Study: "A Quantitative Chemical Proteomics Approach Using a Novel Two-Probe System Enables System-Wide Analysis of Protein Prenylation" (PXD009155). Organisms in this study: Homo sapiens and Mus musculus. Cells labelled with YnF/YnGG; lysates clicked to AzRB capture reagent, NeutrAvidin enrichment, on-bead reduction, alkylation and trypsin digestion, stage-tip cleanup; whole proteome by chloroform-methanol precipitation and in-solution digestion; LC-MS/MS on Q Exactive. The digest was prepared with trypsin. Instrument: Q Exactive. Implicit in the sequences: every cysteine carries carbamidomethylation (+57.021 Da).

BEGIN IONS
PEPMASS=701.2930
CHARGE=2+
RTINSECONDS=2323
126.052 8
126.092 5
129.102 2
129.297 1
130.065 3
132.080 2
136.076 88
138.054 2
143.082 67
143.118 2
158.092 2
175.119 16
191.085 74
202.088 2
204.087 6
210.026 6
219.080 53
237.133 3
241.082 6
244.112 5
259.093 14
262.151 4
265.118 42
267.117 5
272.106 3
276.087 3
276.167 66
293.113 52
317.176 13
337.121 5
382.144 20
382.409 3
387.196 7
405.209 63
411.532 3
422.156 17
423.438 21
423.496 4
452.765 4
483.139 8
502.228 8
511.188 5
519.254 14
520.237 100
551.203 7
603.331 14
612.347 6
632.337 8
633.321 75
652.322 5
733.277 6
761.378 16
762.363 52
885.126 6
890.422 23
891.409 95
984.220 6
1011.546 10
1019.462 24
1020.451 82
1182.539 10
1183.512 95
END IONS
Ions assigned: 175.119: y1, 276.167: y2, 405.209: y3, 520.237: y4, 633.321: y5, 762.363: y6, 891.409: y7, 1020.451: y8, 1183.512: y9, 219.080: b2, 382.144: b3, 511.188: b4, 158.092: y1-NH3, 387.196: y3-H2O, 502.228: y4-H2O, 191.085: a2, 241.082: EE-H2O internal, 259.093: EE internal, 265.118: YE-CO internal, 293.113: YE internal, 422.156: YEE internal, 551.203: YEEE internal, 136.076: immonium Y
Best candidate: SMYEEEIN(deam)ETR
Probability: 98%
Mods: deamidation on N8
Formula: C57H88N14O25S
Matched intensity: 75%
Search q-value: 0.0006
Neutral mass: 1400.571 Da
Order taken from the database: S1-M2